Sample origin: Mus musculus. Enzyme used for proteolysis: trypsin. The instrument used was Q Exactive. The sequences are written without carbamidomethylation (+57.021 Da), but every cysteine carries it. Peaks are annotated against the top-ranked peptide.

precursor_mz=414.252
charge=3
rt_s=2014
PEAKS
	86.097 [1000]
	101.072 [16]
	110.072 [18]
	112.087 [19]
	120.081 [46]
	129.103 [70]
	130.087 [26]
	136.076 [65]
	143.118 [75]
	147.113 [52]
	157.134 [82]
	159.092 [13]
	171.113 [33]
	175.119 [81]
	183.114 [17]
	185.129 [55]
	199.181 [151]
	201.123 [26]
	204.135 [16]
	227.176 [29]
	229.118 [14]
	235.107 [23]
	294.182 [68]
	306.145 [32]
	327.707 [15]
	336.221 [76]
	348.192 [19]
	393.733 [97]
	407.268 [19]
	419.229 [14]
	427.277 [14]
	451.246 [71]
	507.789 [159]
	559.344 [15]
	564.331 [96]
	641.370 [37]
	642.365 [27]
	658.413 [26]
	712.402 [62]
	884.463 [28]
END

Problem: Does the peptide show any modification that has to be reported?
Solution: No modification to report.

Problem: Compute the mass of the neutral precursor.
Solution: In daltons, 1239.734, from (m/z − 1.00728) × 3.

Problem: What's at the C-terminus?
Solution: Residue: arginine (R).

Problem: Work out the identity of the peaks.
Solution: immonium L/I (86.097) | y8++ (507.789) | a2 (199.181) | y6++ (393.733) | y9++ (564.331) | y1 (175.119) | y5++ (336.221) | y7++ (451.246) | b2 (227.176) | y7-NH3 (884.463) | internal ID-CO (201.123) | immonium R-NH3 (112.087) | immonium Q (101.072) | y5-NH3++ (327.707) | y3-NH3 (427.277) | internal ID (229.118)

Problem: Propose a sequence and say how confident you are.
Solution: LLIDDQVLRR
Estimated confidence: very high

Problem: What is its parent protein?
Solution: Laminin subunit alpha-3 (Lama3, Q61789), residues 2858 to 2867.

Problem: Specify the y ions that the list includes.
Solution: y1, y5, y6, y7, y8 and y9.